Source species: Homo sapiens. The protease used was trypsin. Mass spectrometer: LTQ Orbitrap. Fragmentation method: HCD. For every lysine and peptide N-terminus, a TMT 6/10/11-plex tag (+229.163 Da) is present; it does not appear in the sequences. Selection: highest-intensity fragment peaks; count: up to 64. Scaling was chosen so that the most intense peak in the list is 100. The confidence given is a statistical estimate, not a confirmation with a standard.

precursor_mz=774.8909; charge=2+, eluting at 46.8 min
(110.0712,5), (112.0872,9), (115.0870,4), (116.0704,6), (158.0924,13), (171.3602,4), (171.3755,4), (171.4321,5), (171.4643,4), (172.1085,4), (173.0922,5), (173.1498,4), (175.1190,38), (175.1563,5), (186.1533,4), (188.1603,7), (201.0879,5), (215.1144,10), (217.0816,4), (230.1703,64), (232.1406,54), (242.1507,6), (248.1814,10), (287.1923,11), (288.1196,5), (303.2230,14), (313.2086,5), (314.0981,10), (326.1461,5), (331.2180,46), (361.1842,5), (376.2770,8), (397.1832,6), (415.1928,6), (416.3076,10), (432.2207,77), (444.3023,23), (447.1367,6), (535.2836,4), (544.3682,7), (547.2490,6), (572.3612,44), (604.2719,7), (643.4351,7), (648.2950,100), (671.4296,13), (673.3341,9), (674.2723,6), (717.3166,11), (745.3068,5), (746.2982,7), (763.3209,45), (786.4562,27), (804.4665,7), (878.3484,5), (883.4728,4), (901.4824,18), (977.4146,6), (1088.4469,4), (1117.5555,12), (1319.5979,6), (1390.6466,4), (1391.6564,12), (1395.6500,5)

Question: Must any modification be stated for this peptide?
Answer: Yes; deamidation on N6.

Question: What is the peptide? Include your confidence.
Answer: TIQVDN(+0.98)TDAEGR - 99%

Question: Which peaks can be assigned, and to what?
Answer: 112.09 -> imm. R-NH3 | 158.09 -> y1-NH3 | 173.09 -> internal-AE-CO | 175.12 -> y1 | 201.09 -> internal-AE | 215.11 -> y2-NH3 | 217.08 -> internal-N(+0.98)T | 230.17 -> tag ion | 232.14 -> y2 | 242.15 -> internal-IQ | 288.12 -> internal-TDA | 303.22 -> a1 | 331.22 -> b1 | 361.18 -> y3 | 415.19 -> y4-NH3 | 416.31 -> a2 | 432.22 -> y4 | 444.30 -> b2 | 447.14 -> internal-DN(+0.98)TD | 544.37 -> a3 | 547.25 -> y5 | 572.36 -> b3 | 643.44 -> a4 | 648.30 -> y6 | 671.43 -> b4 | 745.31 -> y7-H2O | 746.30 -> y7-NH3 | 763.32 -> y7 | 786.46 -> b5 | 878.35 -> y8 | 883.47 -> b6-H2O | 901.48 -> b6 | 977.41 -> y9 | 1088.45 -> y10-NH3 | 1117.56 -> b8

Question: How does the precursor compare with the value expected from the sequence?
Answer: theoretical_mz=774.8888; error=+2.7 ppm.

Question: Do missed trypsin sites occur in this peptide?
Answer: Missed sites: 0.